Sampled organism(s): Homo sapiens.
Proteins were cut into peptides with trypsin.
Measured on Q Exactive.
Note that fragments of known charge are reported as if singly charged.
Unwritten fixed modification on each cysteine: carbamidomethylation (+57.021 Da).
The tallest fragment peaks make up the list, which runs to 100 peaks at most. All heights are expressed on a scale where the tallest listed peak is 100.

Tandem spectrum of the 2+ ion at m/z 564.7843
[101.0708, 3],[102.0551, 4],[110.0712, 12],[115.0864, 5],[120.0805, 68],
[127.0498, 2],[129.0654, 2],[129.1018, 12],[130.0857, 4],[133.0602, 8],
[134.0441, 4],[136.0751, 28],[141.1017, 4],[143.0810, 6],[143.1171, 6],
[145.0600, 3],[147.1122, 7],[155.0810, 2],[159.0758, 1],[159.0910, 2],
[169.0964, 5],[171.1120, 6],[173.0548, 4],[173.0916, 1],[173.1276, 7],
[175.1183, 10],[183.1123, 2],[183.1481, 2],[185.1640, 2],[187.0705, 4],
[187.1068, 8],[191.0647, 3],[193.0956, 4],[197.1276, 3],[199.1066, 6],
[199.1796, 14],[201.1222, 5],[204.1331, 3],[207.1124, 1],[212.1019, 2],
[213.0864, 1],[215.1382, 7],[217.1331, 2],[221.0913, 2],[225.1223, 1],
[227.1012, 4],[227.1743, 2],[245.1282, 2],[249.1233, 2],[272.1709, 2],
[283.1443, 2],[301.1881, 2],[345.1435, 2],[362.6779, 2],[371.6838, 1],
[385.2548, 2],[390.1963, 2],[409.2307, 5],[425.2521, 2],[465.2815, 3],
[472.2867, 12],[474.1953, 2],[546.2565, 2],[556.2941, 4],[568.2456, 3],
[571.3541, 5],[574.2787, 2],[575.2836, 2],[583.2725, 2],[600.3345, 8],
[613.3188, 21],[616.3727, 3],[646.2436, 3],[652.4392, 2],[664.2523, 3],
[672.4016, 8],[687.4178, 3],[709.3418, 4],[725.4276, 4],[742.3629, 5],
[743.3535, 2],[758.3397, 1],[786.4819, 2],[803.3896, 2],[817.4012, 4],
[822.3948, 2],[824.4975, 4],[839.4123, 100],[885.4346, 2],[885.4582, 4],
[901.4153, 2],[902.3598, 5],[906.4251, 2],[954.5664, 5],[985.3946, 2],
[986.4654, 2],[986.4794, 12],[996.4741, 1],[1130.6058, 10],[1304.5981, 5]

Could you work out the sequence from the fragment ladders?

The precursor m/z of 564.7843 at charge 2+ translates to a neutral mass of 1127.554 Da.

The y series is read from the C-terminus and starts from water plus a proton (19.018):
y1 175.1183: +156.1005 = R
y2 272.1709: +97.0526 = P
y3 409.2307: +137.0598 = H
y4 556.2941: +147.0634 = F
y5 613.3188: +57.0247 = G
y6 742.3629: +129.0441 = E
y7 839.4123: +97.0494 = P
y8 986.4794: +147.0671 = F
From the last y ion to the whole peptide (MH+): 142.08 = tentatively A + A

The steps fix [gap 142.08]FPEGFHPR, where a mass stands for residues that they leave open.

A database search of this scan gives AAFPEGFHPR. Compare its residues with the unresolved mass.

The gap of 142.08 is AA, calculated 142.074.
Whole peptide: calculated 1127.551 Da, measured 1127.554.

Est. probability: 0.99
Marked peaks:
ion	m/z
y1	175.1183
y2	272.1709
y3	409.2307
y4	556.2941
y5	613.3188
y6	742.3629
y6++	371.6838
y7	839.4123
y8	986.4794
b2	143.0810
y6-H2O++	362.6779
a2	115.0864
EG-CO internal	159.0758
EG internal	187.0705
PE-CO internal	199.1066
FP-CO internal	217.1331
PE internal	227.1012
FP internal	245.1282
PEGFH internal	568.2456
imm. E	102.0551
imm. H	110.0712
imm. F	120.0805